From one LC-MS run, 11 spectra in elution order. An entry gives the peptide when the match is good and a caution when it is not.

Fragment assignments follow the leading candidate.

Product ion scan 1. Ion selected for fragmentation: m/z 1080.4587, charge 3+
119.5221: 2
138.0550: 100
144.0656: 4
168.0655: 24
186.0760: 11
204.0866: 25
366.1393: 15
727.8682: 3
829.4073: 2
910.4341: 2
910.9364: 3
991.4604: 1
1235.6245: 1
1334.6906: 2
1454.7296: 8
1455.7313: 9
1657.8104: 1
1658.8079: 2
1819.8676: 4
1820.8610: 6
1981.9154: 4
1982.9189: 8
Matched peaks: none
Peptide candidates: no peptide assigned

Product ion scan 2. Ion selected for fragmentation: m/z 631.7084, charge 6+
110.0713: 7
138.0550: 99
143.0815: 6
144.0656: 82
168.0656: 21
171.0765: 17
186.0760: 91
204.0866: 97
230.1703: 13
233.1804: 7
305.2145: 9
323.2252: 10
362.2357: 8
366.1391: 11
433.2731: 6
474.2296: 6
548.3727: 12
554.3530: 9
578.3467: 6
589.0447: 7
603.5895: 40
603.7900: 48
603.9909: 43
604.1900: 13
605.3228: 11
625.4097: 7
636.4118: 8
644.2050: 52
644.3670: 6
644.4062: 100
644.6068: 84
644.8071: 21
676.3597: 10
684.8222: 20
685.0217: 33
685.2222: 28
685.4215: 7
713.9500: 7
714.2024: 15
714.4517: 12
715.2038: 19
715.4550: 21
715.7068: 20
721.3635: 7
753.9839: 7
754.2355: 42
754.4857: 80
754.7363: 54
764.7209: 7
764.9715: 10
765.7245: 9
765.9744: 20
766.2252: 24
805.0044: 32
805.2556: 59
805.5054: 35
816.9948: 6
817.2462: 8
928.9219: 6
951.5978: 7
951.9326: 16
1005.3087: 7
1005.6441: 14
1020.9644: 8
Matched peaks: none
Peptide candidates: no confident match

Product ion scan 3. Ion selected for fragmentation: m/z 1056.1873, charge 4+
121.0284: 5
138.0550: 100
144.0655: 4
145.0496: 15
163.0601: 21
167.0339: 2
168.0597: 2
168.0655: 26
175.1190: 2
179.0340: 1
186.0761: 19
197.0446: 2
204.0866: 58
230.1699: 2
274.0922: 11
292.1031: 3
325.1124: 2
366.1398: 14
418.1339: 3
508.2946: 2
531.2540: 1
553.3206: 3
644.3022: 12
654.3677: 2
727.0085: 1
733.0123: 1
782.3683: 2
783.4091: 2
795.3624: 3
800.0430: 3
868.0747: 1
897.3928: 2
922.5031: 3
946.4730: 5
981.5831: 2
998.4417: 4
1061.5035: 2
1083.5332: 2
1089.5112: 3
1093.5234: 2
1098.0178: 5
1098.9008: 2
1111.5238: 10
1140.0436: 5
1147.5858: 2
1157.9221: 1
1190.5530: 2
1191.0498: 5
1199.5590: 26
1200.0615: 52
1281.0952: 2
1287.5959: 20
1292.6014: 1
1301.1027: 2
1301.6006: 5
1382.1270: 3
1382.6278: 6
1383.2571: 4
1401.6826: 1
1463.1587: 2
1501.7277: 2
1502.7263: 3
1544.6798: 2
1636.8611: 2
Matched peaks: 175.1190 y1, 553.3206 y4, 654.3677 y5, 783.4091 y6, 946.4730 y7, 1061.5035 y8, 531.2540 y8(2+), 1190.5530 y9, 1287.5959 y10, 644.3022 y10(2+), 1501.7277 y12, 795.3624 b4, 138.0550 HexNAc fragment, 144.0655 HexNAc fragment, 168.0655 HexNAc-2H2O, 186.0761 HexNAc-H2O, 204.0866 HexNAc, 366.1398 HexHexNAc, 800.0430 Y1(3+), 1098.0178 Y0(2+), 1199.5590 Y1(2+), 1301.1027 Y2(2+), 1382.1270 Y3(2+), 1463.1587 Y4(2+), 1200.0615 Y1(2+) 13C, 1301.6006 Y2(2+) 13C, 1382.6278 Y3(2+) 13C, 1502.7263 y12 13C
Peptide candidates:
1. (tmtpro)-C(cam)NDTIPEDYETHQLR plus an N-glycan near 2027 Da; its composition is open (fairly high)

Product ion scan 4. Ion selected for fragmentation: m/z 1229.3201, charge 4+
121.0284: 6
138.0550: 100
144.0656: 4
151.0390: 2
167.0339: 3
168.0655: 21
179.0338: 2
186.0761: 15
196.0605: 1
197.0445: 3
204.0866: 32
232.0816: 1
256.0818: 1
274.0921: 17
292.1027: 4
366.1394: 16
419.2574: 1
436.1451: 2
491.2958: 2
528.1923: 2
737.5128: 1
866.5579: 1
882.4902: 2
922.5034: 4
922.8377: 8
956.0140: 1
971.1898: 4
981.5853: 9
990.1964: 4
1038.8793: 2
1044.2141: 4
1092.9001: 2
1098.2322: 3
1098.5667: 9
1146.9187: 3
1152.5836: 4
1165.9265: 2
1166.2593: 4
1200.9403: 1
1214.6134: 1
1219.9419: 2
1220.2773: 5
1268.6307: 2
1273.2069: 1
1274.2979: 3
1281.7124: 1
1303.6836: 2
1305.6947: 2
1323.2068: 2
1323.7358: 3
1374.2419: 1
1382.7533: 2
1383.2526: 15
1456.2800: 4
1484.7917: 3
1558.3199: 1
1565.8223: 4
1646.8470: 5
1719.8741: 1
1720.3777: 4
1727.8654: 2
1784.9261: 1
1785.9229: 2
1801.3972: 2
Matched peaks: 737.5128 b1, 866.5579 b2, 981.5853 b3, 491.2958 b3(2+), 138.0550 HexNAc fragment, 144.0656 HexNAc fragment, 168.0655 HexNAc-2H2O, 186.0761 HexNAc-H2O, 204.0866 HexNAc, 274.0921 NeuAc-H2O, 292.1027 NeuAc, 366.1394 HexHexNAc, 528.1923 Hex2HexNAc, 922.5034 Y1(3+), 971.1898 Y1+Fuc(3+), 990.1964 Y2(3+), 1038.8793 Y2+Fuc(3+), 1044.2141 Y3(3+), 1098.2322 Y4(3+), 1281.7124 Y0(2+), 1383.2526 Y1(2+), 1456.2800 Y1+Fuc(2+), 1484.7917 Y2(2+), 1565.8223 Y3(2+), 1646.8470 Y4(2+), 1727.8654 Y5(2+), 922.8377 Y1(3+) 13C, 1098.5667 Y4(3+) 13C
Peptide candidates:
1. (tmtpro)-K(tmtpro)EDALN(HexNAc4Hex5Fuc1NeuAc2)ETRESETK(tmtpro) with an M+1 precursor (fairly high)

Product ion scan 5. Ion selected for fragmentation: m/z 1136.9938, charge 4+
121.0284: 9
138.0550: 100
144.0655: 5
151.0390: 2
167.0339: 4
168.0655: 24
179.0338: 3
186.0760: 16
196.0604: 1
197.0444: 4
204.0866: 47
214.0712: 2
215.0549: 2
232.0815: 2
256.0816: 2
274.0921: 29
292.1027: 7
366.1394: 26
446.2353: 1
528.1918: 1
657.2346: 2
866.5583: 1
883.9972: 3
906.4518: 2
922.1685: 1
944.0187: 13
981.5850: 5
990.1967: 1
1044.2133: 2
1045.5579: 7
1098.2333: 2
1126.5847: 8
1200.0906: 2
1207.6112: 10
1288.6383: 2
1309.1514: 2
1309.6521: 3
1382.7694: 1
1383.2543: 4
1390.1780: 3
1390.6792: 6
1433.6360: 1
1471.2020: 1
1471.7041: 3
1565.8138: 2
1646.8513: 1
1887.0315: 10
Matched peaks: 866.5583 b2, 981.5850 b3, 138.0550 HexNAc fragment, 144.0655 HexNAc fragment, 168.0655 HexNAc-2H2O, 186.0760 HexNAc-H2O, 204.0866 HexNAc, 274.0921 NeuAc-H2O, 292.1027 NeuAc, 366.1394 HexHexNAc, 528.1918 Hex2HexNAc, 657.2346 HexHexNAcNeuAc, 944.0187 Y1(2+), 1045.5579 Y2(2+), 1126.5847 Y3(2+), 1207.6112 Y4(2+), 1288.6383 Y5(2+), 1887.0315 Y1
Peptide candidates:
1. (tmtpro)-K(tmtpro)EDALN(HexNAc5Hex6NeuAc3)ETR (fairly high)

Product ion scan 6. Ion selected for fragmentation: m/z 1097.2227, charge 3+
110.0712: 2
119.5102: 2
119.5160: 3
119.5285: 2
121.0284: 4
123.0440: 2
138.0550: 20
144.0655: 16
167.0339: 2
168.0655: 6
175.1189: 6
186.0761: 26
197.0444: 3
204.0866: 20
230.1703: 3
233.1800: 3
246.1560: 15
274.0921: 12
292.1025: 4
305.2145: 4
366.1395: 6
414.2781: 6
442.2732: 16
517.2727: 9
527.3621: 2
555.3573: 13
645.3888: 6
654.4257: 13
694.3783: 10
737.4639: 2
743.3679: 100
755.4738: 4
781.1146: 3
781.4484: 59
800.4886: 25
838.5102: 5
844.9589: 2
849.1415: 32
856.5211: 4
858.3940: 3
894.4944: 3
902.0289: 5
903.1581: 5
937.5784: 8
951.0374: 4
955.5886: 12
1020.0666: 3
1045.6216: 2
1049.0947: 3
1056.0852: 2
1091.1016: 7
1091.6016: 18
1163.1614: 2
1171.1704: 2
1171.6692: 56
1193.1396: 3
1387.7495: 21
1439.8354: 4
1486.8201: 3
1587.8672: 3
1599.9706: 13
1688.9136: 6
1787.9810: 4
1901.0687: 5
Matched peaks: 175.1189 y1, 246.1560 y2, 517.2727 y5, 743.3679 y7, 858.3940 y8, 1387.7495 y10, 694.3783 y10(2+), 1486.8201 y11, 1587.8672 y12, 1688.9136 y13, 844.9589 y13(2+), 1787.9810 y14, 894.4944 y14(2+), 1901.0687 y15, 951.0374 y15(2+), 442.2732 b1, 555.3573 b2, 654.4257 b3, 755.4738 b4, 856.5211 b5, 955.5886 b6, 1599.9706 b9, 800.4886 b9(2+), 1049.0947 b14(2+), 737.4639 b4-18, 838.5102 b5-18, 937.5784 b6-18, 414.2781 a1, 527.3621 a2, 138.0550 HexNAc fragment, 144.0655 HexNAc fragment, 168.0655 HexNAc-2H2O, 186.0761 HexNAc-H2O, 204.0866 HexNAc, 274.0921 NeuAc-H2O, 292.1025 NeuAc, 366.1395 HexHexNAc, 781.4484 Y0(3+), 849.1415 Y1(3+), 1171.6692 Y0(2+), 645.3888 int(PK(tmtpro)D), 110.0712 immonium H, 305.2145 cleaved tag
Peptide candidates:
1. (tmtpro)-HLVTTVPK(tmtpro)DPEAAEAR, carrying O-linked sugar of composition HexNAc1Hex1NeuAc2 (+947.323 Da) at an undetermined site (fairly high)

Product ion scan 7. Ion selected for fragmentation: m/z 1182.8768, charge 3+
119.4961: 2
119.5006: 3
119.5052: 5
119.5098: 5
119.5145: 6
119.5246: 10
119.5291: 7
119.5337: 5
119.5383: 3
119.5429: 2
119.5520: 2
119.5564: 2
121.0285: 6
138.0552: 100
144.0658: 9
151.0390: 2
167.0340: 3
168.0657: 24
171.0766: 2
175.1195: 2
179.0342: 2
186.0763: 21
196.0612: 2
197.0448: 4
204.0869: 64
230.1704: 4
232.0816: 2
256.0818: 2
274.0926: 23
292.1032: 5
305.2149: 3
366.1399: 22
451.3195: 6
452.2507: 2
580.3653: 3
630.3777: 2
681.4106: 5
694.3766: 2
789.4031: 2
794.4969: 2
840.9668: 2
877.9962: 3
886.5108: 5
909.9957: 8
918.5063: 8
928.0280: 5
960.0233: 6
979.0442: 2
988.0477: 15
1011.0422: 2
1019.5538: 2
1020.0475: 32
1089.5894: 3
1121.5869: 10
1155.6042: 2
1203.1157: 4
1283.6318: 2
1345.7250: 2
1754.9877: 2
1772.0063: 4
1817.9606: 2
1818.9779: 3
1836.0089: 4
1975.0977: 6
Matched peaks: 451.3195 y1, 580.3653 y2, 681.4106 y3, 794.4969 y4, 452.2507 b1, 694.3766 b3, 1155.6042 b7, 630.3777 b3-64, 138.0552 HexNAc fragment, 144.0658 HexNAc fragment, 168.0657 HexNAc-2H2O, 186.0763 HexNAc-H2O, 204.0869 HexNAc, 274.0926 NeuAc-H2O, 292.1032 NeuAc, 366.1399 HexHexNAc, 918.5063 Y0(2+), 1020.0475 Y1(2+), 1121.5869 Y2(2+), 1283.6318 Y4(2+), 1836.0089 Y0, 305.2149 cleaved tag
Peptide candidates:
1. (tmtpro)-M(ox)LEAYN(HexNAc3Hex5NeuAc1)LTEK(tmtpro) (fairly high)

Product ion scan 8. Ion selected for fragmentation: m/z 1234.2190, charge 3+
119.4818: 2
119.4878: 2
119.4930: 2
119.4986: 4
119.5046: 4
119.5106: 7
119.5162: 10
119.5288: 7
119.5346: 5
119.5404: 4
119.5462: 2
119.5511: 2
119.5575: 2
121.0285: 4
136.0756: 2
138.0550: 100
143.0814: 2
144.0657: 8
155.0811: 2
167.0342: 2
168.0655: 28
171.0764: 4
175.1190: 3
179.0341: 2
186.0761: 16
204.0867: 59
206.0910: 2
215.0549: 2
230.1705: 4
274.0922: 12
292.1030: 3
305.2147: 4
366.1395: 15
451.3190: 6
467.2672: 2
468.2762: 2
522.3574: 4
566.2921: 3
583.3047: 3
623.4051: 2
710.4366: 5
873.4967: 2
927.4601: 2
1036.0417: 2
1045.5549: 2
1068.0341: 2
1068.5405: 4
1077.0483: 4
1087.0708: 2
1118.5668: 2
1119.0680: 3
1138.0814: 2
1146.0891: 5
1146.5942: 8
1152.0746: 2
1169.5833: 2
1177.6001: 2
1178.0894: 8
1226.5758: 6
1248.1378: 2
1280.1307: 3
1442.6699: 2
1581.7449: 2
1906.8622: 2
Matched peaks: none
Peptide candidates: not identified

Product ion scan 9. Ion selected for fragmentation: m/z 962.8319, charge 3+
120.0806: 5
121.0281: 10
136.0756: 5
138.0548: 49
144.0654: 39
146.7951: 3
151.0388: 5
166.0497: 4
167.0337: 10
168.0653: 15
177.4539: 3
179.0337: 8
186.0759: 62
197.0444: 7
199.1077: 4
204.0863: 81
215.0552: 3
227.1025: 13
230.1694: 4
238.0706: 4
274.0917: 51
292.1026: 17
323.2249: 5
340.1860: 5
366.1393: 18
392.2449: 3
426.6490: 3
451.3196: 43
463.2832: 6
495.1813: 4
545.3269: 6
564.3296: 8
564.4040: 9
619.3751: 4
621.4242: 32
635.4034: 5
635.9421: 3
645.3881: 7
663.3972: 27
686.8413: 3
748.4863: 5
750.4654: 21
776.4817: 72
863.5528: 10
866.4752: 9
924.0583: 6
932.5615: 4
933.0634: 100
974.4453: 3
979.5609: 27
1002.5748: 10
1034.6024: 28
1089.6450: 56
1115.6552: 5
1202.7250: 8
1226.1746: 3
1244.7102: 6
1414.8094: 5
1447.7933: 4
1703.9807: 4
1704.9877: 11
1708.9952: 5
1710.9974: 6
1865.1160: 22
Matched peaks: 451.3196 y1, 564.4040 y2, 621.4242 y3, 750.4654 y4, 863.5528 y5, 1089.6450 y7, 545.3269 y7(2+), 1202.7250 y8, 392.2449 b1, 463.2832 b2, 564.3296 b3, 663.3972 b4, 776.4817 b5, 1002.5748 b7, 1115.6552 b8, 1244.7102 b9, 1414.8094 b11, 645.3881 b4-18, 635.4034 a4, 748.4863 a5, 138.0548 HexNAc fragment, 144.0654 HexNAc fragment, 168.0653 HexNAc-2H2O, 186.0759 HexNAc-H2O, 204.0863 HexNAc, 274.0917 NeuAc-H2O, 292.1026 NeuAc, 366.1393 HexHexNAc, 933.0634 Y0(2+), 1034.6024 Y1(2+), 1865.1160 Y0, 199.1077 int(PE-28), 227.1025 int(PE), 340.1860 int(IPE)
Peptide candidates:
1. (tmtpro)-SATVIPEIEGIK(tmtpro) and O-linked sugar of composition HexNAc2Hex2NeuAc1 (+1021.360 Da), position not fixed by the fragments (fairly high)

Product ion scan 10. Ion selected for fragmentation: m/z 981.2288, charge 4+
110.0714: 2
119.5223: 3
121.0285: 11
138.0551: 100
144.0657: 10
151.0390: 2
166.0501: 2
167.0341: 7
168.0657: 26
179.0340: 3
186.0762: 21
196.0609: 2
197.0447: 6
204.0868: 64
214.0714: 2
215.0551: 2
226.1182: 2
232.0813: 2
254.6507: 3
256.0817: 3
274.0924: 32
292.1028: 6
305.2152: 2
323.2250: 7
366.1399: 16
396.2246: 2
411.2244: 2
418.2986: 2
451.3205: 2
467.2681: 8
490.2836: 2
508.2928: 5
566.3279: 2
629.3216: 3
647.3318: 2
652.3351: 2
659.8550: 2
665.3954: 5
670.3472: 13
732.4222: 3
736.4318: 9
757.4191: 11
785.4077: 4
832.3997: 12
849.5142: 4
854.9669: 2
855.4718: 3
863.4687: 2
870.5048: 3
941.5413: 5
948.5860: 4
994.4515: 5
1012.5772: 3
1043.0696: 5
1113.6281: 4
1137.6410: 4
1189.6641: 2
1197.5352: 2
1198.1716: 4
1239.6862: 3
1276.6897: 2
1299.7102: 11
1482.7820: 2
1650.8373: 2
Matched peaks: 757.4191 y7, 870.5048 y8, 941.5413 y9, 1012.5772 y10, 1113.6281 y11, 1276.6897 y12, 566.3279 b3, 665.3954 b4, 736.4318 b5, 849.5142 b6, 948.5860 b7, 138.0551 HexNAc fragment, 144.0657 HexNAc fragment, 168.0657 HexNAc-2H2O, 186.0762 HexNAc-H2O, 204.0868 HexNAc, 366.1399 HexHexNAc, 1198.1716 Y0(2+), 1299.7102 Y1(2+), 305.2152 cleaved tag
Peptide candidates:
1. (tmtpro)-GFGVAIVGNYTAALPTEAALR carrying about 1525 Da of N-glycan of unsettled composition, taking the precursor as the M+2 isotope peak (fairly high)

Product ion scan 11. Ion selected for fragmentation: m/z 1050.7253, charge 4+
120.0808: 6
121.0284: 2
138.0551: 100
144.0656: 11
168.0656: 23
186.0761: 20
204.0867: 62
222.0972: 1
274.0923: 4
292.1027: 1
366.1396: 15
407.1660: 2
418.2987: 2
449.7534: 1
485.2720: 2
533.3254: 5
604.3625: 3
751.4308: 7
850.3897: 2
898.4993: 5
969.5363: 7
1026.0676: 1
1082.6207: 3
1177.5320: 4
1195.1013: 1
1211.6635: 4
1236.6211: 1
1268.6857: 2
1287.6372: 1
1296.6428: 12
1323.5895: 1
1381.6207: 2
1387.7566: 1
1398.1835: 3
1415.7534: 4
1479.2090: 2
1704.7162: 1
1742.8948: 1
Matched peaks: 418.2987 b1, 533.3254 b2, 604.3625 b3, 751.4308 b4, 898.4993 b5, 969.5363 b6, 1082.6207 b7, 1211.6635 b8, 1268.6857 b9, 1415.7534 b10, 1742.8948 b13, 1387.7566 a10, 138.0551 HexNAc fragment, 144.0656 HexNAc fragment, 168.0656 HexNAc-2H2O, 186.0761 HexNAc-H2O, 204.0867 HexNAc, 366.1396 HexHexNAc, 1195.1013 Y0(2+), 1296.6428 Y1(2+), 1398.1835 Y2(2+), 1479.2090 Y3(2+), 120.0808 immonium F
Peptide candidates:
1. (tmtpro)-LDAFFALEGFPTEPNSSSR with an N-glycan of about 1810 Da, composition not settled, taking the precursor as the M+1 isotope peak (fairly high)

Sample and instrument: organism=Homo sapiens. Experimental condition: material: aortic valve leaflet; extract: guanidine HCl extract, glycopeptide enriched (HILIC-Z); multiplexed groups: control valve, noncalcified and calcified regions of diseased valve, pooled reference. Proteolytic enzyme: trypsin. How were the spectra acquired? On Orbitrap Ascend, using HCD.